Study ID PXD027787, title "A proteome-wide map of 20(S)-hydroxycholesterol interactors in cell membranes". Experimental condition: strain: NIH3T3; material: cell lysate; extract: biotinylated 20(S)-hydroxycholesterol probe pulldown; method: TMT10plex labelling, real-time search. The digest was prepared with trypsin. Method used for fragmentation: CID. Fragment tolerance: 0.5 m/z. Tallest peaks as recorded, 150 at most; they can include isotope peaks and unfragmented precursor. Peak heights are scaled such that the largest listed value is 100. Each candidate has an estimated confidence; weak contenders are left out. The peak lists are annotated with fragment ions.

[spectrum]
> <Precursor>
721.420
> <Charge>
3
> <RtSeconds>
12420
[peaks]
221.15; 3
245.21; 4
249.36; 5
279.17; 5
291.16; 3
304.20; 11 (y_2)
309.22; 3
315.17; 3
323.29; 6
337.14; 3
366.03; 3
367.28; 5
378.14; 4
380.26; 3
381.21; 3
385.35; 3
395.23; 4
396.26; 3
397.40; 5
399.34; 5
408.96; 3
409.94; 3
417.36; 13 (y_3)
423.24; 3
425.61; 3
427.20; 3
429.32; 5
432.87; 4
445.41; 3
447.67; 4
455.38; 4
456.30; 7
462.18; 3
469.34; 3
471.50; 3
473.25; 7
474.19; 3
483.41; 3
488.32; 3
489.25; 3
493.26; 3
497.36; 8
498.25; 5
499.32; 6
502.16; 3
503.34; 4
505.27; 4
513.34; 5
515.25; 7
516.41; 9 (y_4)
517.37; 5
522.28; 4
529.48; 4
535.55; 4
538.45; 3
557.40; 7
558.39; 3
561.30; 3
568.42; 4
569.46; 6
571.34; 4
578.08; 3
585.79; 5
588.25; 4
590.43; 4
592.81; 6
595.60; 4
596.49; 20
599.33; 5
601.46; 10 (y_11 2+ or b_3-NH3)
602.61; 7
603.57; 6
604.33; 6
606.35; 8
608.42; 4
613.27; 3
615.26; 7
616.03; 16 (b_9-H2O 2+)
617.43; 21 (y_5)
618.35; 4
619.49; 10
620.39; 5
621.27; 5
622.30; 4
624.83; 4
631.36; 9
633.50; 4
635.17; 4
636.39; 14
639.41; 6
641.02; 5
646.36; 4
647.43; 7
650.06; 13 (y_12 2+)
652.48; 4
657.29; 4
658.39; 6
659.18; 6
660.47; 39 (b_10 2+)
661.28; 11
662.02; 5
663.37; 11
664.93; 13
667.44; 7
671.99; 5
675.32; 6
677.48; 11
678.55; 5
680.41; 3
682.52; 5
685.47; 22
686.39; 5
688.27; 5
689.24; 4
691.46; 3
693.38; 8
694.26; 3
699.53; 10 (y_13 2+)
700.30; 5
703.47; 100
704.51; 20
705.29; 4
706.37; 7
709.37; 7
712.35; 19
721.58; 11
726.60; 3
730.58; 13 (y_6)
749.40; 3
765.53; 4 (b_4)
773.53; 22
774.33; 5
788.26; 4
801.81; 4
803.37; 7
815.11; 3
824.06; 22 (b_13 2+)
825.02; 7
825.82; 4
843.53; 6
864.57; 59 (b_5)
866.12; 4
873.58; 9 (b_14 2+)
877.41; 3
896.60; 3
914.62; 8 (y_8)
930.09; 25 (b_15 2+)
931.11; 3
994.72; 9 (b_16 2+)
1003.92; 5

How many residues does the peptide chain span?
17 residues long.

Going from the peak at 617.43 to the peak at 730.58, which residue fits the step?
The gap equals 113.15 and corresponds to leucine or isoleucine (L/I), which has a residue mass of 113.08.

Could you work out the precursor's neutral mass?
It comes to 2161.238 Da, via (m/z − 1.00728) × 3.

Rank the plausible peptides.
(+229.16)-QM(+15.99)IFVPSSIALLTVLER
Estimated confidence: confident, 99%

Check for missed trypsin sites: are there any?
No missed sites.

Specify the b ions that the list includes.
b4, b5, b10, b13, b14, b15 and b16.

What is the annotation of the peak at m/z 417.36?
mz=417.36; ion=y_3; description=the last 3 residues (LER), charge 1+